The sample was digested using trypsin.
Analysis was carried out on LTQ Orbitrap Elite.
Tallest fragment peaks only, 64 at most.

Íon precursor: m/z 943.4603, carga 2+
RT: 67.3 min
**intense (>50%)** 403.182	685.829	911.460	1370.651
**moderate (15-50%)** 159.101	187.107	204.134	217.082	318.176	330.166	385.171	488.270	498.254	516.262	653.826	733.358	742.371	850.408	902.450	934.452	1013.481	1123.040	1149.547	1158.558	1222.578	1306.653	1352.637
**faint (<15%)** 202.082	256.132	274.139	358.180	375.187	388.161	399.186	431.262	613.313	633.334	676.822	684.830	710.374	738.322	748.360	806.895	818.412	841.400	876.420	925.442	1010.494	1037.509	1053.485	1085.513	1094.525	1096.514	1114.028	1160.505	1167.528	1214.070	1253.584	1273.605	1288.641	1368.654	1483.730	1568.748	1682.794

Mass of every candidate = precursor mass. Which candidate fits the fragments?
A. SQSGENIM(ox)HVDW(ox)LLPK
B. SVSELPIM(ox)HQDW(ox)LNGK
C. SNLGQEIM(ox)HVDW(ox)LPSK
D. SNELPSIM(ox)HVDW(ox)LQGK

SVSELPIM(ox)HQDW(ox)LNGK, listed as B. Match counts for b and y ions: 0 for A, 24 for B, 2 for C and 3 for D.

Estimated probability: 0.90
What each peak is: {"y11": 1370.65, "parent-CH4SO^2": 911.46, "y11^2": 685.83, "b4": 403.18, "b4-H2O": 385.17, "parent-H2O^2": 934.45, "y11-CH4SO": 1306.65, "y14^2": 850.41, "y3": 318.18, "y12^2": 742.37, "b2": 187.11, "int(SEL)": 330.17, "b5": 516.26, "a5": 488.27, "y2": 204.13, "y8": 1013.48, "y11-CH4SO^2": 653.83, "y11-H2O": 1352.64, "int(SE)": 217.08, "b5-H2O": 498.25, "y12-H2O^2": 733.36, "b3": 274.14, "y11-H2O^2": 676.82, "y5": 633.33, "b6": 613.31, "y14-H2O^2": 841.40, "y14-CH4SO^2": 818.41, "b13": 1568.75, "y7": 876.42, "b11": 1253.58, "y9": 1160.51, "b3-H2O": 256.13, "y4": 431.26, "y6": 748.36, "y12-CH4SO^2": 710.37, "a4": 375.19, "int(PIM(ox))": 358.18, "b9": 1010.49, "y12": 1483.73, "y13^2": 806.90, "y10": 1273.61, "b14": 1682.79, "y9-CH4SO": 1096.51, "int(PIM(ox)HQD)": 738.32}